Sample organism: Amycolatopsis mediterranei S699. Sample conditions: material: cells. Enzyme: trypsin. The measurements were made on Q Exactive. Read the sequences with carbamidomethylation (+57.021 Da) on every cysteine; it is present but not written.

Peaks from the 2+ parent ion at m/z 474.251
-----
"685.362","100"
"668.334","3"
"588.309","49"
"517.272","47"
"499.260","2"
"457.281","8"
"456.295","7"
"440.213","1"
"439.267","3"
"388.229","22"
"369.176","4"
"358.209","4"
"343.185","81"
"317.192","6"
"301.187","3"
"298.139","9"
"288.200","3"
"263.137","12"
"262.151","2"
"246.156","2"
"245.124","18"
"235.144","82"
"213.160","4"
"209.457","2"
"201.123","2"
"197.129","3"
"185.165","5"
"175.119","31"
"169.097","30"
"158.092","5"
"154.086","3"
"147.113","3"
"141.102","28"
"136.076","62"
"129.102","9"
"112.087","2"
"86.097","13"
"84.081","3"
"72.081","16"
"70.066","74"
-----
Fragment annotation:
- 175.119: y1 +R
- 246.156: y2 +A
- 317.192: y3 +A
- 388.229: y4 +A
- 517.272: y5 +E
- 588.309: y6 +A
- 685.362: y7 +P
- 343.185: y7(2+)
- 263.137: b2 +YV
- 158.092: y1-NH3
- 499.260: y5-H2O
- 668.334: y7-NH3
- 235.144: a2
- 141.102: int(PA-CO)
- 169.097: int(PA)
- 197.129: int(VP)
- 298.139: int(PAE)
- 369.176: int(PAEA)
- 440.213: int(PAEAA)
- 70.066: P immonium
- 72.081: V immonium
- 112.087: R-NH3 immonium
- 136.076: Y immonium
Candidate sequences:
* YVPAEAAAR (prob. 0.99)
Modified residues: none
Cleavages seen: 7 of 8
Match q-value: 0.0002
Protein: Luciferase-like domain-containing protein (RAM_08170, A0A9R0U6Z2)
Protein positions: 262-270
Organism: Amycolatopsis mediterranei
Residues the ladder does not order: Y1-V2